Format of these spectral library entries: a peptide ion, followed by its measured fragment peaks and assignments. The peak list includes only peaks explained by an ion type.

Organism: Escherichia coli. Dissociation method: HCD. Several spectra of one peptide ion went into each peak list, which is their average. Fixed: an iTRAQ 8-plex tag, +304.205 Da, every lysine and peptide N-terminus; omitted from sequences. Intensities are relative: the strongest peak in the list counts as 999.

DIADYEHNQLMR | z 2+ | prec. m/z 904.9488
110.072	168	imm H
136.077	33	imm Y
175.120	228	y1
305.212	111	cleaved tag
306.163	33	y2
419.245	64	y3
420.239	999	b1
505.327	36	a2
533.325	107	b2
604.361	85	b3
631.803	39	b8^2
661.352	69	y5
695.838	83	b9^2
719.386	225	b4
798.413	154	y6
895.951	34	precursor-H2O^2
896.457	52	precursor-NH3^2
896.943	32	precursor-NH3^2+i
927.447	31	y7
1011.490	74	b6
1090.519	331	y8
1205.541	84	y9
1276.589	178	y10
1277.572	94	y10+i
1389.672	229	y11
1503.752	39	b10
Estimated confidence: 99%

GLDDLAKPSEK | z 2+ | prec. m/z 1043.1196
305.212	526	cleaved tag
362.234	339	b1
447.324	122	a2
451.319	634	y1
475.318	294	b2
590.348	600	b3
705.374	785	b4
764.448	999	y4
818.458	222	b5
819.451	198	b5+i
889.497	477	b6
1034.104	93	precursor-H2O^2
1196.741	103	y5
1293.806	65	a7
1321.789	462	b7
1380.874	191	y7
1495.877	101	y8
Estimated confidence: 99%

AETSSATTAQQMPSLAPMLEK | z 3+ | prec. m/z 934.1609
101.072	340	imm Q
280.167	236	internal PSL-H2O
298.178	286	internal PSL
305.210	186	cleaved tag
369.215	223	internal PSLA
376.248	220	b1
451.317	459	y1
461.274	118	y5^2
580.362	217	y2
606.341	116	b3
762.396	134	b5-H2O
780.404	173	b5
833.439	150	b6-H2O
851.442	328	b6
921.540	999	y5
952.490	281	b7
992.577	255	y6
1035.529	175	b8-H2O
1053.540	215	b8
1106.561	166	b9-H2O
1124.574	270	b9
1252.639	218	b10
1289.748	559	y9
1380.696	205	b11
1511.738	127	b12
Estimated confidence: 99%

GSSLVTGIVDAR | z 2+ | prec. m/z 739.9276
158.094	86	y1-NH3
175.120	243	y1
229.132	61	y2-NH3
246.158	999	y2
305.211	81	cleaved tag
344.159	29	y3-NH3
361.185	27	y3
362.233	111	b1
449.267	40	b2
536.300	72	b3
621.391	35	a4
630.362	40	y6
649.384	98	b4
731.414	69	y7
748.451	83	b5
830.480	51	y8
906.521	65	b7
943.570	33	y9
1019.620	30	b8
1030.593	44	y10
1117.632	49	y11
1118.650	41	y11+i
1233.708	87	b10
Estimated confidence: 99%

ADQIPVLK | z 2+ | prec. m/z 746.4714
101.072	95	imm Q
305.210	483	cleaved tag
376.247	495	b1
451.317	782	y1
491.275	890	b2
564.401	248	y2
591.342	188	a3
619.334	999	b3
704.424	221	a4
732.420	800	b4
760.525	766	y4
928.538	172	b6
Estimated confidence: 99%